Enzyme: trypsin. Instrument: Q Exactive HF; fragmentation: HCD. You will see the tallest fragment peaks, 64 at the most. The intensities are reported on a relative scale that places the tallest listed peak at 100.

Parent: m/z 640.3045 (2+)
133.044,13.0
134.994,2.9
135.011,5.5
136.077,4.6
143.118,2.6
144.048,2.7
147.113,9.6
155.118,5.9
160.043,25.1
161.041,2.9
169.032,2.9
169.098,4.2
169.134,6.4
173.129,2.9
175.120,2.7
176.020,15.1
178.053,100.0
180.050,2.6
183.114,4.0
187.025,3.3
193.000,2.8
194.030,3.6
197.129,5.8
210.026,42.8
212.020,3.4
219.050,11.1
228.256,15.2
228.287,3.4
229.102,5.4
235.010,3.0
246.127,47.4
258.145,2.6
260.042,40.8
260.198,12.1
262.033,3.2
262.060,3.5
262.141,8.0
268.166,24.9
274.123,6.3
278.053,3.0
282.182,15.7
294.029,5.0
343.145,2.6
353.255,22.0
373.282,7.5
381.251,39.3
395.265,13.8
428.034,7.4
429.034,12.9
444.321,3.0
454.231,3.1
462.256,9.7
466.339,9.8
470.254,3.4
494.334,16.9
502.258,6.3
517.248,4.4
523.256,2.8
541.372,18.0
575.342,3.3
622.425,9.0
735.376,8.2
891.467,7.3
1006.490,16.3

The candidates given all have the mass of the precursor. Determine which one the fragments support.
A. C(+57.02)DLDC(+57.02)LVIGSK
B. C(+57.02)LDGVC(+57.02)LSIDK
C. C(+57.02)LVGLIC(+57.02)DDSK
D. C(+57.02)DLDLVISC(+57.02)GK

B. Per candidate, the matched b and y ions number 2 for A, 8 for B, 3 for C and 2 for D.

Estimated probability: 99%
Peak identities:
  133.044 a1
  147.113 y1
  246.127 a2
  262.141 y2
  274.123 b2
  462.256 y4
  575.342 y5
  735.376 y6
  891.467 y8
  1006.490 y9